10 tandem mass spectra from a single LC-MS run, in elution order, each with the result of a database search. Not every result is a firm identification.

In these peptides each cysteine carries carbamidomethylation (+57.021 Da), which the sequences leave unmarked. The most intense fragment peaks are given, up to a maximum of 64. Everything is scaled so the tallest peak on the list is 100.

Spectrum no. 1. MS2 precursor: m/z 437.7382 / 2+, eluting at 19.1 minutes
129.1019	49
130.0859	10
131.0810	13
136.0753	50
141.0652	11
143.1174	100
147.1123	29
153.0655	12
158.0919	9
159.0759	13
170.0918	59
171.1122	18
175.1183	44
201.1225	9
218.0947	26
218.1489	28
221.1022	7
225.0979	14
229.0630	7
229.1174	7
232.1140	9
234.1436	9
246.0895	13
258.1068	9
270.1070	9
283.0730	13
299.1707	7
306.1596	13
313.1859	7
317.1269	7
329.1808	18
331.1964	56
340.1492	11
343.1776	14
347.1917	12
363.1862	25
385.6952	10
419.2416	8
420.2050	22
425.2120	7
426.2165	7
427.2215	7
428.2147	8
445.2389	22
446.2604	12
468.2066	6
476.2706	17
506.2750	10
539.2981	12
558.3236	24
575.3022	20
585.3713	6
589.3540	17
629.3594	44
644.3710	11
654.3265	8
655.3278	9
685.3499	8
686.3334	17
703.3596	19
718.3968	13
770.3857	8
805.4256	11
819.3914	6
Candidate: GLQEVEAK picked at isotope +1
Confidence: secure, 99%
Other candidates: n/a
Labelled peaks: y1-18 129.10 | y1-17 130.09 | a2 143.12 | y1 147.11 | b2 171.11 | y2-17 201.12 | y2 218.15 | b3 299.17 | y3-18 329.18 | y6-18^2+ 343.18 | y3 347.19 | b4 428.21 | y4 446.26 | y5 575.30 | y6-18 685.35 | y6-17 686.33 | y6 703.36

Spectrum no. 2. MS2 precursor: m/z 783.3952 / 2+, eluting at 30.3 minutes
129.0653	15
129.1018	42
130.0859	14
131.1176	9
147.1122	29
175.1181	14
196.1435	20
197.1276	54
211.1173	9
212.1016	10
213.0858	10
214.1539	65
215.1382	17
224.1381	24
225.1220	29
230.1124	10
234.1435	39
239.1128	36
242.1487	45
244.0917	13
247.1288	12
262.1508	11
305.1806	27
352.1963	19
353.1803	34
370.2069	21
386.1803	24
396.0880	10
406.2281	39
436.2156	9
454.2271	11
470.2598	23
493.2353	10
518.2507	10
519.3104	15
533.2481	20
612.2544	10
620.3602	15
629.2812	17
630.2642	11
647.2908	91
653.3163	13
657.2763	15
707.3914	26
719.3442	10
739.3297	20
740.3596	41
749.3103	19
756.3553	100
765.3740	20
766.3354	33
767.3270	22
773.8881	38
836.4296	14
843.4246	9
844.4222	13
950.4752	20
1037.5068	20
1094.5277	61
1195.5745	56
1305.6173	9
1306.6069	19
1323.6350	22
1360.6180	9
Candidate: QLQTGSNESTLTASK picked at isotope +1
Confidence: secure, 99%
Other candidates: n/a
Labelled peaks: y1-18 129.10 | y1-17 130.09 | y1 147.11 | int. TL-18 197.13 | int. QT-18 212.10 | a2 214.15 | int. TL 215.14 | b2-18 224.14 | b2-17 225.12 | int. QT 230.11 | y2 234.14 | b2 242.15 | int. NE 244.09 | y3 305.18 | b3-18 352.20 | b3-17 353.18 | b3 370.21 | y4 406.23 | b4-17 454.23 | y5 519.31 | y6 620.36 | y13-18^2+ 653.32 | y7 707.39 | p-18^2+ 773.89 | y8 836.43 | y9 950.48 | y10 1037.51 | y11 1094.53 | y12 1195.57 | y13-18 1305.62 | y13-17 1306.61 | y13 1323.64

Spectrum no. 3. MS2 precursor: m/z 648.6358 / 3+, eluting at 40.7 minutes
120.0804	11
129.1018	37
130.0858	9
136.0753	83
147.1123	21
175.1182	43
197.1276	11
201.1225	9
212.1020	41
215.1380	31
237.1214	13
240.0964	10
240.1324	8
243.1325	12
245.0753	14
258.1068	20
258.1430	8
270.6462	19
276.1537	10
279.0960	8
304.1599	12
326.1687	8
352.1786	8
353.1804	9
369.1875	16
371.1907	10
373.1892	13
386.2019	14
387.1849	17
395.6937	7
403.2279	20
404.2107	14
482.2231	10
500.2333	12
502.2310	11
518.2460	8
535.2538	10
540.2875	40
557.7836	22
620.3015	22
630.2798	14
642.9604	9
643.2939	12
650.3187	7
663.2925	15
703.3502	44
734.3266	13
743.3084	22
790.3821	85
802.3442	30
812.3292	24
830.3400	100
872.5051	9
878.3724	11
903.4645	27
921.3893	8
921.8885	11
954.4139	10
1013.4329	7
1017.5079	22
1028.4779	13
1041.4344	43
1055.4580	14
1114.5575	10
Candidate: RPDYD[Dehydrated]GGSPNLSYHVER
Confidence: favoured, 80%
Other candidates: n/a
Labelled peaks: imm. Y 136.08 | y1 175.12 | int. LS 201.12 | int. PN 212.10 | y4^2+ 270.65 | int. DY 279.10 | y2 304.16 | y5^2+ 352.18 | b3 369.19 | y3-17 386.20 | y6-17^2+ 387.18 | y6^2+ 395.69 | y3 403.23 | y4 540.29 | y9^2+ 557.78 | p-17^3+ 642.96 | p-17^3+ iso1 643.29 | y5 703.35 | b7 743.31 | y6 790.38 | a8 802.34 | b8-18 812.33 | b8 830.34 | y7 903.46 | a10 1013.43 | y8 1017.51 | b10 1041.43 | y9 1114.56

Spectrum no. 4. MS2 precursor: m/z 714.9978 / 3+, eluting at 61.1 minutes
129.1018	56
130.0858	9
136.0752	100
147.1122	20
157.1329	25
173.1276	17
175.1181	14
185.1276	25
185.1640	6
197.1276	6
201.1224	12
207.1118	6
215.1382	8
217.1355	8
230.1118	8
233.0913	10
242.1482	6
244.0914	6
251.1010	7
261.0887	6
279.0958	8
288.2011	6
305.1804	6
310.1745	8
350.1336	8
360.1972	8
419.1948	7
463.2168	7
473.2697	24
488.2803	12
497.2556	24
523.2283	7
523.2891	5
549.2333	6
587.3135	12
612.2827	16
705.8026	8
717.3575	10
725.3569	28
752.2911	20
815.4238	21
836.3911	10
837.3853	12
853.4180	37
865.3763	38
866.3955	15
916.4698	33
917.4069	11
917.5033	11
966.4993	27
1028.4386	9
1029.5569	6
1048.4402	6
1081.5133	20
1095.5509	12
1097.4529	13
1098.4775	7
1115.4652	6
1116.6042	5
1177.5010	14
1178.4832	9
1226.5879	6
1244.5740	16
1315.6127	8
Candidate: KMEGDLNEMEIQLN[Deamidated]HANR
Confidence: secure, 99%
Other candidates: n/a
Labelled peaks: y1 175.12 | y3 360.20 | y4 497.26 | y5 612.28 | y7-17 836.39 | y7 853.42 | b8 917.41 | y8 966.50 | b9 1048.44 | y9 1095.55 | y10 1226.59

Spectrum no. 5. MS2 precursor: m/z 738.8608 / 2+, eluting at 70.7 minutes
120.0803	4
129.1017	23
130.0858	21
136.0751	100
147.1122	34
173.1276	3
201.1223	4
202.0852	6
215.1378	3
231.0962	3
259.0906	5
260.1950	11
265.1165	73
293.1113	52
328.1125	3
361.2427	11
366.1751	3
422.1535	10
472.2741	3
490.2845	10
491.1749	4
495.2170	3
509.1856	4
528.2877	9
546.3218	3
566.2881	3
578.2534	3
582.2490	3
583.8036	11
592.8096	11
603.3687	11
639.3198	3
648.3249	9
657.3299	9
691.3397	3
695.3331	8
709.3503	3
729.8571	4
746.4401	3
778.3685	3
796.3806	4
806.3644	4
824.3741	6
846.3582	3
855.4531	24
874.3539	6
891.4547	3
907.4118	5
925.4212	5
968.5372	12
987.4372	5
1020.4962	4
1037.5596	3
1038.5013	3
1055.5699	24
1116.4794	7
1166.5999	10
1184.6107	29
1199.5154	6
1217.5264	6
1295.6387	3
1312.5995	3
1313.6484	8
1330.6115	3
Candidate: YEESLDHLETLK
Confidence: secure, 99%
Other candidates: n/a
Labelled peaks: y1-18 129.10 | y1-17 130.09 | imm. Y 136.08 | y1 147.11 | int. SL-28 173.13 | int. SL 201.12 | int. TL 215.14 | int. ET 231.10 | int. EE 259.09 | y2 260.20 | a2 265.12 | b2 293.11 | y3 361.24 | int. LDH 366.18 | b3 422.15 | y4-18 472.27 | y4 490.28 | b4-18 491.17 | int. DHLE 495.22 | b4 509.19 | y9^2+ 528.29 | y10-18^2+ 583.80 | y10^2+ 592.81 | y5 603.37 | y11-18^2+ 648.32 | y11^2+ 657.33 | p-18^2+ 729.86 | a7 846.36 | y7 855.45 | b7 874.35 | y8 968.54 | b8 987.44 | y9-18 1037.56 | y9 1055.57 | b9 1116.48 | y10-18 1166.60 | y10 1184.61 | b10-18 1199.52 | b10 1217.53 | y11-18 1295.64 | b11-18 1312.60 | y11 1313.65 | b11 1330.61

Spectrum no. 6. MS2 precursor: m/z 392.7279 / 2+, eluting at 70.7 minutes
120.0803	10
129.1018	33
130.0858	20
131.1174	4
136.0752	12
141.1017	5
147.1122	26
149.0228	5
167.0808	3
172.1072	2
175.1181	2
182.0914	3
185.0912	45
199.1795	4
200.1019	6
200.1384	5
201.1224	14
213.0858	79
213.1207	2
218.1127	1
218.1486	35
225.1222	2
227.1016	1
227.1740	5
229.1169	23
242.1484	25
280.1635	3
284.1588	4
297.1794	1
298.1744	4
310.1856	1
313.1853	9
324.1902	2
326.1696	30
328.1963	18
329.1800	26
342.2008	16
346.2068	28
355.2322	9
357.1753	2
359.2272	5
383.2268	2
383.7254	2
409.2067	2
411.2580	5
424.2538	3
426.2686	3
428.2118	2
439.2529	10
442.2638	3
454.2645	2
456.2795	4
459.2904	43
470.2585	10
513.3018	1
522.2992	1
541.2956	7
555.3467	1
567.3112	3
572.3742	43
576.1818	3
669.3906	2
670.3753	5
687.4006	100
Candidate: PDILQAK
Confidence: secure, 99%
Other candidates: n/a
Labelled peaks: y1-18 129.10 | y1-17 130.09 | y1 147.11 | int. QA-28 172.11 | a2 185.09 | int. IL-28 199.18 | int. QA 200.10 | y2-18 200.14 | y2-17 201.12 | b2 213.09 | y2 218.15 | int. IL 227.17 | int. DI 229.12 | int. LQ 242.15 | a3 298.17 | int. LQA 313.19 | b3 326.17 | y3-18 328.20 | y3-17 329.18 | int. DIL 342.20 | y3 346.21 | int. ILQ 355.23 | p-18^2+ 383.73 | a4 411.26 | int. ILQA 426.27 | b4 439.25 | y4-17 442.26 | y4 459.29 | int. DILQ 470.26 | y5-17 555.35 | b5 567.31 | y5 572.37 | y6-18 669.39 | y6-17 670.38 | y6 687.40

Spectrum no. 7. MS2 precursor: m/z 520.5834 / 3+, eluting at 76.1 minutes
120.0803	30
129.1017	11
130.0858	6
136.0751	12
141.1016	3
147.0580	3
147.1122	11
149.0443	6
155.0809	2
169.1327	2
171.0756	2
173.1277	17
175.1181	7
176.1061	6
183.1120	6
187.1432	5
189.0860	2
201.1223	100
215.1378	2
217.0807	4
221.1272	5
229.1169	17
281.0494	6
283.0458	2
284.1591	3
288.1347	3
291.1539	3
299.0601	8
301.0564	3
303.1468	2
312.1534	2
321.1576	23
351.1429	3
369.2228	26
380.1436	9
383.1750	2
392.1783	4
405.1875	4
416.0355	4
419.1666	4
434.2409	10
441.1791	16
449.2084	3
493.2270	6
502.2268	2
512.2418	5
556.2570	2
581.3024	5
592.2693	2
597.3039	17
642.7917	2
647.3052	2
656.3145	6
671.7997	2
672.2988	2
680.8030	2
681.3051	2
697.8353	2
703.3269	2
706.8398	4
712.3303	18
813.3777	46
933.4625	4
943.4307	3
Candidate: unassigned

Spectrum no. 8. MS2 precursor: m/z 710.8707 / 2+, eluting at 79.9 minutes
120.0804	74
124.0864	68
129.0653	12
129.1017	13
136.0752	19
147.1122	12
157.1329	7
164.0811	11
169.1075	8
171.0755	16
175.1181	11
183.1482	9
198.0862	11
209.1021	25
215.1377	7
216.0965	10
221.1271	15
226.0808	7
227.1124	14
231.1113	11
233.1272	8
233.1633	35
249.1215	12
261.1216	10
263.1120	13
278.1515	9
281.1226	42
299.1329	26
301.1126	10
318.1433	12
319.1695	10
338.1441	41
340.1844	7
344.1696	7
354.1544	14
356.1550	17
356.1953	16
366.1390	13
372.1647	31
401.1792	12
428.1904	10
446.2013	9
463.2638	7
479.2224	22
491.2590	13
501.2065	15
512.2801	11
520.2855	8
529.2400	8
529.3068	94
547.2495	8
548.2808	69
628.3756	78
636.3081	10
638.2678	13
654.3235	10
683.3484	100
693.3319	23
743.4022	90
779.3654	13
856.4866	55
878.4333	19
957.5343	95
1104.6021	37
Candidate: AGSTFTIDVPISGR
Confidence: secure, 99%
Other candidates: n/a
Labelled peaks: imm. F 120.08 | b2 129.07 | y1 175.12 | b3-18 198.09 | int. TI 215.14 | b3 216.10 | int. TF-28 221.13 | int. TF-18 231.11 | int. TF 249.12 | b4-18 299.13 | y3 319.17 | b5-18 446.20 | y5-17 512.28 | y5 529.31 | b6-18 547.25 | y6 628.38 | y7 743.40 | y8 856.49 | y9 957.53 | y10 1104.60

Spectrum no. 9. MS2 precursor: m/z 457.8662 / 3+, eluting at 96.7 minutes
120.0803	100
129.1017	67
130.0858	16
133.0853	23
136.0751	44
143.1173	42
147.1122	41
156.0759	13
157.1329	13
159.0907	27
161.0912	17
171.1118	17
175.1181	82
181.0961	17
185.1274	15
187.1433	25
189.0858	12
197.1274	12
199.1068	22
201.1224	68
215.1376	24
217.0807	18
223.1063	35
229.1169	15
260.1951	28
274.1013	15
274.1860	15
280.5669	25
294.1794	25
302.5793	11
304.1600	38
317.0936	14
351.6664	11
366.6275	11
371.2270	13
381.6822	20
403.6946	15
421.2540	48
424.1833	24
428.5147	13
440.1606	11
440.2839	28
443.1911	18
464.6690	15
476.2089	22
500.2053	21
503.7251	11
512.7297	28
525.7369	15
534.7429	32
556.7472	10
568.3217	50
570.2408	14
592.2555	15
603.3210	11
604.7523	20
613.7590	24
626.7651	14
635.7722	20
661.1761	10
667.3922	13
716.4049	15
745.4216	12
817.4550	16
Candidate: TSDFDTVFFVR + a calcium ion in place of two protons (+37.947 Da) (site open)
Confidence: probable, 90%
Other candidates: n/a
Labelled peaks: imm. F 120.08 | a2 161.09 | y1 175.12 | b2 189.09 | y2 274.19 | y3 421.25 | y10^3+ 424.18 | y8-18^2+ 525.74 | y8^2+ 534.74 | y4 568.32 | y9^2+ 592.26 | y10-18^2+ 626.77 | y10^2+ 635.77 | y5 667.39

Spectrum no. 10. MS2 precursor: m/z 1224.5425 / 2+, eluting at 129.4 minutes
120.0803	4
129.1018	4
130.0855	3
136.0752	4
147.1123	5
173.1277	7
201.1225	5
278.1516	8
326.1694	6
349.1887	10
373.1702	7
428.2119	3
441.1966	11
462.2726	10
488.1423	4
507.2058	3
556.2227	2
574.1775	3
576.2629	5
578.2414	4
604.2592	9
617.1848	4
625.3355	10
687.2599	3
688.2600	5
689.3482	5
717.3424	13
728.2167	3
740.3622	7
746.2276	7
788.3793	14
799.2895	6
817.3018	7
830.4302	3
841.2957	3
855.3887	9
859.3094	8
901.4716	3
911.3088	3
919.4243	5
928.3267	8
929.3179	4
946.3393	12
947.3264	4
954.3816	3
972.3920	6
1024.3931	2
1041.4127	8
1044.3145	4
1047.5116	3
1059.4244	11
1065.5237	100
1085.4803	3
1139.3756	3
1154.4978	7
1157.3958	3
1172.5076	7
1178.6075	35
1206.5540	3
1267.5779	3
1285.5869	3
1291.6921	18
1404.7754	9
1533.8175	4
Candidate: SLGDMS[Phospho]DEELLLPIDDYLAMK
Confidence: probable, 95%
Other candidates: n/a
Labelled peaks: y1-18 129.10 | y1-17 130.09 | imm. Y 136.08 | y1 147.11 | a2 173.13 | b2 201.12 | y2 278.15 | int. PID 326.17 | y3 349.19 | b4 373.17 | int. PIDD 441.20 | y4 462.27 | int. IDDY 507.21 | int. PIDDY 604.26 | y5 625.34 | b7-98 688.26 | int. PIDDYL 717.34 | y6 740.36 | b8-98 817.30 | y7 855.39 | b9-98 946.34 | b9 1044.31 | y9-18 1047.51 | b10-98 1059.42 | y9 1065.52 | b10 1157.40 | b11-98 1172.51 | y10 1178.61 | b12-98 1285.59 | y11 1291.69 | y12 1404.78 | y13 1533.82

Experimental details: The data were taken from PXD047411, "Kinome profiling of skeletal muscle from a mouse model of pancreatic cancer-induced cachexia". The biological material was derived from Mus musculus. Sample conditions: strain: C57BL/6J; material: quadriceps muscle; extract: multiplexed kinase inhibitor bead enrichment. The peptides result from digestion with trypsin. MS instrument: Q Exactive HF | fragmentation: HCD.